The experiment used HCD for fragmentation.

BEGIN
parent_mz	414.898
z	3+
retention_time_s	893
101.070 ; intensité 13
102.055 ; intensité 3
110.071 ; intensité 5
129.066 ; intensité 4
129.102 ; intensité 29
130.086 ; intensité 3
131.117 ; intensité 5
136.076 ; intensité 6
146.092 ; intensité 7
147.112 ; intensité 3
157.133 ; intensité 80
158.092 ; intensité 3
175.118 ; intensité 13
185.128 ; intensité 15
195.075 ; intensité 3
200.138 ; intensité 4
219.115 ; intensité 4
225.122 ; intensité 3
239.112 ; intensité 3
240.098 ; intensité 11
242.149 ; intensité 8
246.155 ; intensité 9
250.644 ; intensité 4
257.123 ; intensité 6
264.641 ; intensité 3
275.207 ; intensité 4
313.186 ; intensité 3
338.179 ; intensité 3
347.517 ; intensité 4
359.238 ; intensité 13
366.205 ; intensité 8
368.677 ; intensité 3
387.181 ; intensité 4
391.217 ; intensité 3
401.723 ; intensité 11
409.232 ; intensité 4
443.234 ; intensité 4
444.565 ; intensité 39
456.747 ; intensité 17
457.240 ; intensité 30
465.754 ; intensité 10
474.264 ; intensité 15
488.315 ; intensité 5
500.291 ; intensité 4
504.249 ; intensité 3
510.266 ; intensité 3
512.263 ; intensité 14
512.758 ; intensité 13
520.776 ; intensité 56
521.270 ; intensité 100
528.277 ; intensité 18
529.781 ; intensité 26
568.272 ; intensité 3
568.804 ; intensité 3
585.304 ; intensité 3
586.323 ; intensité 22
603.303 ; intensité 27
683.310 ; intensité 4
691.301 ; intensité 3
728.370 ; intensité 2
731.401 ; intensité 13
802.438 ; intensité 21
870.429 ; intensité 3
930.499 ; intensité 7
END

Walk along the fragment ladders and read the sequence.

Since the precursor at m/z 414.898 has charge 3+, its neutral mass is 1241.672 Da.

y ions, from the C-terminus, starting at water plus a proton (19.018):
y1 175.118: +156.100 = R
y2 246.155: +71.037 = A
y3 359.238: +113.083 = L/I
y4 474.264: +115.026 = D
y5 603.303: +129.039 = E
y6 731.401: +128.098 = K
y7 802.438: +71.037 = A
y8 930.499: +128.061 = Q
Subtract the last y ion from the whole peptide (MH+): 312.18 = an unread stretch

For the b series, read from the N-terminus and start from a proton (1.007):
b2 185.128: +184.121 = a mass that would fit A + L/I
b3 313.186: +128.058 = Q

Together the steps give [gap 184.121]QQAKEDLAR, with each open stretch written as its mass. L is written for L/I.

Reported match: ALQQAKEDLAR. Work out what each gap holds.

- AL: calculated 184.121, observed 184.121
Its calculated mass is 1241.673 Da, and the precursor gives 1241.672.

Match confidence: very strong, 99%
Marked peaks: 175.12 y1, 246.16 y2, 359.24 y3, 474.26 y4, 603.30 y5, 731.40 y6, 366.21 y6^2, 802.44 y7, 401.72 y7^2, 930.50 y8, 465.75 y8^2, 529.78 y9^2, 586.32 y10^2, 391.22 y10^3, 185.13 b2, 313.19 b3, 158.09 y1-17, 457.24 y4-17, 456.75 y8-18^2, 520.78 y9-18^2, 521.27 y9-17^2, 157.13 a2, 200.14 int AK, 242.15 int LQ, 257.12 int QQ, 101.07 imm(Q), 102.06 imm(E)